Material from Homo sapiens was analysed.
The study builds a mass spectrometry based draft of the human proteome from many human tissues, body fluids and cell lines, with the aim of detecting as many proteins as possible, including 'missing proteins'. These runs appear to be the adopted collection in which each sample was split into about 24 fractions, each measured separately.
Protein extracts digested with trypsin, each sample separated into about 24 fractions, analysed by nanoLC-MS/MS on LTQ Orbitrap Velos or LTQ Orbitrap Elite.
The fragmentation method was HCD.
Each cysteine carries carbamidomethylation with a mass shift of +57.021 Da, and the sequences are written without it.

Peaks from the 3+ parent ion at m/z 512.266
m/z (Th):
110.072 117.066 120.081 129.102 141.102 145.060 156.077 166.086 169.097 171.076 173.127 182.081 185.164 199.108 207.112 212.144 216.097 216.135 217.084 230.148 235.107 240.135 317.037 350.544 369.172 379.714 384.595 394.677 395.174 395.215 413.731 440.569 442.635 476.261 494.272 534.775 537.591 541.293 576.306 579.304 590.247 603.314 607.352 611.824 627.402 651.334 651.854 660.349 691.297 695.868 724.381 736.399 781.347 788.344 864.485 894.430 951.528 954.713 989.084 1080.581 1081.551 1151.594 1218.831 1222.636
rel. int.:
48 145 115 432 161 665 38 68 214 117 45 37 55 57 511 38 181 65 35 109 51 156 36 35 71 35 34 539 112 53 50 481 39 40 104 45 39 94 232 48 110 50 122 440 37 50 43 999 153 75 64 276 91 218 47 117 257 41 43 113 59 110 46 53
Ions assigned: 660.349 (y12^2), 145.060 (b2), 440.569 (y12^3), 611.824 (y11^2), 736.399 (y6), 951.528 (y8), 576.306 (y10^2), 169.097 (int(AP)), 216.097 (b3), 141.102 (int(AP-28)), 240.135 (int(APA)), 117.066 (a2), 607.352 (y5), 1080.581 (y9), 1151.594 (y10), 494.272 (y4), 695.868 (y13^2), 216.135 (int(SK)), 724.381 (y14^2), 1222.636 (y11), 651.334 (y12-18^2), 603.314 (y11-17^2), 864.485 (y7), 476.261 (y8^2), 182.081 (y1)
Rank 1: SGAPAAESKEIVRGY (confident)
Mods: none; Explained intensity: 57%; Backbone bonds with an ion: 12 of 14; From protein: 14 kDa phosphohistidine phosphatase (PHPT1, Q9NRX4); Residues whose order the peaks leave open: V12-G14